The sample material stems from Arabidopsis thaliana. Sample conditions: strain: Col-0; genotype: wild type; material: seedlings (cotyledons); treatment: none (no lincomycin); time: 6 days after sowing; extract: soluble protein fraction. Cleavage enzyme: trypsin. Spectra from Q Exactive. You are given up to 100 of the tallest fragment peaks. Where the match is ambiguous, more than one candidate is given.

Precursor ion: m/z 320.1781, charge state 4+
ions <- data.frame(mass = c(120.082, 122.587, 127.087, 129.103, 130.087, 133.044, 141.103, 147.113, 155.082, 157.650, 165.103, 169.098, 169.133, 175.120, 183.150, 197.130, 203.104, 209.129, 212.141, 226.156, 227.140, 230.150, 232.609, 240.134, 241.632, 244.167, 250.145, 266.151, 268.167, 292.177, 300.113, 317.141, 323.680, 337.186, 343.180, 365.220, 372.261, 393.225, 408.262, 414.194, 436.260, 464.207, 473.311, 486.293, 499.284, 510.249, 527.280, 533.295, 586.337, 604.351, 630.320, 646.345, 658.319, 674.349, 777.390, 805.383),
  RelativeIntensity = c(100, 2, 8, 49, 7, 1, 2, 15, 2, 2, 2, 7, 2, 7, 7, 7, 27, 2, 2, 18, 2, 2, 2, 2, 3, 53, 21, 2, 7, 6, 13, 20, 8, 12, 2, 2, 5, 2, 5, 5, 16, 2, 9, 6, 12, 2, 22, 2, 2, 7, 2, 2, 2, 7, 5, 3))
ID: FC[Carbamidomethyl]RPIMTKPK 99%
Modified residues: carbamidomethylation on C2; Molecular formula: C57H96N16O13S2; Theoretical neutral mass: 1276.6784 Da; Precursor error: +3.8 ppm; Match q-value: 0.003; Measured neutral mass: 1276.683 Da
Peak labels:
120.082	imm F
122.587	y2++
129.103	y1-H2O
130.087	y1-NH3
133.044	imm C(cam)
147.113	y1
226.156	y2-H2O
227.140	y2-NH3
232.609	b3++
244.167	y2
372.261	y3
414.194	int. C[Carbamidomethyl]RP
464.207	b3
473.311	y4
527.280	int. C[Carbamidomethyl]RPI
586.337	y5-H2O
604.351	y5
674.349	b5
777.390	a6
805.383	b6